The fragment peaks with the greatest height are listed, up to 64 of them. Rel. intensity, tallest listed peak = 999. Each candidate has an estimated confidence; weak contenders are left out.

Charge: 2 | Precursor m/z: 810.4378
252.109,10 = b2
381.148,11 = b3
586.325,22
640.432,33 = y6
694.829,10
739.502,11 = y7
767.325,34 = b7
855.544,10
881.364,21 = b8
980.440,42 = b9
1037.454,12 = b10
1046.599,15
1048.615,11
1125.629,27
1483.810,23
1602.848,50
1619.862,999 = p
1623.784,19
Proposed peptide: HNELTGDNVGPLILK - good, 90%
Modified residues: none; Elemental formula: C71H118N20O23; Theoretical neutral mass: 1618.8679 Da; Mass error: -4.2 ppm; Cleavages seen: 6 of 14; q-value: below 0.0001; Source protein: CDGSH iron-sulfur domain-containing protein 2 (CISD2, Q05B71); Protein's organism: Bos taurus

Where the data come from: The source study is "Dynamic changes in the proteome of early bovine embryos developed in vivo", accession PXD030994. This sample is of Bos taurus origin. The sample: strain: Holstein (donor dams); material: pooled embryos; setting: developed in vivo; time: blastocyst. The peptides come from proteins digested with trypsin. These spectra were measured on timsTOF Pro.